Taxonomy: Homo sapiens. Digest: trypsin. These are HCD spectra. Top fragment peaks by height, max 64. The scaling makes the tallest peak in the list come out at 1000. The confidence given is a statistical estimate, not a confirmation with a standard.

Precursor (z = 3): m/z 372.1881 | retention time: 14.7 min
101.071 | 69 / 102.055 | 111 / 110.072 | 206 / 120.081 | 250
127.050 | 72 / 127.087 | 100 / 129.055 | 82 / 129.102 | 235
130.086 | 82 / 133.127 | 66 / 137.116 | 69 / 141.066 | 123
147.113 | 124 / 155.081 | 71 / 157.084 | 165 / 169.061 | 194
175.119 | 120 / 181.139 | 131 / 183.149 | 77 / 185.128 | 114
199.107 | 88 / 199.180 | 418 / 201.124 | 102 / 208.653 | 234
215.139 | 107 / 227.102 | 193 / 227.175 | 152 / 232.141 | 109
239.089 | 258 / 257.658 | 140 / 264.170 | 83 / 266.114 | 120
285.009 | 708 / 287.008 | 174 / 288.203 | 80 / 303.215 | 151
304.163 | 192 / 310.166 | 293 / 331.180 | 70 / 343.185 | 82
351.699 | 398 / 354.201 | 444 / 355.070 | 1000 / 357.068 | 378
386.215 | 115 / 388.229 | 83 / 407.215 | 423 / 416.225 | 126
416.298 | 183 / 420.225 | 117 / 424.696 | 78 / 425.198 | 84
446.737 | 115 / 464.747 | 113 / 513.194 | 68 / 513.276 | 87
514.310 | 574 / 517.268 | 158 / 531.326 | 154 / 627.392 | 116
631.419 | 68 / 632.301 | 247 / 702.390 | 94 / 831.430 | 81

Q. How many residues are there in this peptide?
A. It has 10 residues.

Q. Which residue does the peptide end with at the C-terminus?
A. Residue: lysine (K).

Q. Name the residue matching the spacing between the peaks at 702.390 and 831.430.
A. Gap of 129.040 observed, consistent with residue mass 129.043 for glutamate (E).

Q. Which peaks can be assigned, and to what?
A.
147.113,y(1) +K
303.215,y(2) +R
416.298,y(3) +I
208.653,y(3)^2
531.326,y(4) +D
702.390,y(6) +GN
351.699,y(6)^2
831.430,y(7) +E
464.747,y(8)^2 +P
310.166,y(8)^3
129.102,y(1)-H2O
130.086,y(1)-NH3
343.185,y(6)-NH3^2
407.215,y(7)-H2O^2
169.061,b(2)-H2O
266.114,b(3)-H2O
102.055,a(1)
513.194,int PEGND

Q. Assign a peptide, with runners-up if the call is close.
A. EGPEGNDIRK
Certainty: near certain, 99%